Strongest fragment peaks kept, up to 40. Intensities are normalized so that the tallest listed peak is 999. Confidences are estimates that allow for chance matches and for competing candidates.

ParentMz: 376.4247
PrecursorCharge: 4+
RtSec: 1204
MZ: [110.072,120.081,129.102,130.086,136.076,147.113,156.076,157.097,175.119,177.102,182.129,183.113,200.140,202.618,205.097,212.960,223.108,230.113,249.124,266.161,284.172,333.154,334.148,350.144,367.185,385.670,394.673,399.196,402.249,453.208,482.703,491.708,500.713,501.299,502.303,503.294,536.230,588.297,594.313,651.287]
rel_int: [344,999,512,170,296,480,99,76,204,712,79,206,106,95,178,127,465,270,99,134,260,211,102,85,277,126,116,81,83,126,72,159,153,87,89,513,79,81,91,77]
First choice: GFQVAPDHHN(+0.98)DHK (prob. 0.95)
Error: -0.1 ppm | Bonds covered: 9 of 12 | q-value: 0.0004 | Protein: Cytoplasmic aconitate hydratase (ACO1, Q0VCU1) | Location: 401-413 | Taxon: Bos taurus | Neutral mass: 1501.670 Da | Residues the ladder does not order: G1-F2, P6-D7, H9-N10
Annotation: 110.072 = immonium H; 120.081 = immonium F; 129.102 = y1-H2O; 130.086 = y1-NH3; 147.113 = y1; 177.102 = a2; 205.097 = b2; 266.161 = y2-H2O; 284.172 = y2; 333.154 = b3; 334.148 = y8+++; 350.144 = internal PDH; 385.670 = y6-H2O++; 394.673 = y6++; 399.196 = y3; 491.708 = y8-H2O++; 500.713 = y8++; 536.230 = y9++; 651.287 = y5

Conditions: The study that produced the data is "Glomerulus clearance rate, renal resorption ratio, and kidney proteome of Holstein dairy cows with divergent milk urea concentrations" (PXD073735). Biological source: Bos taurus. Conditions of this sample: strain: German Holstein; material: kidney cortex and medulla; medium: total mixed ration, 15% crude protein. Enzyme used for proteolysis: trypsin. MS used: Q Exactive HF.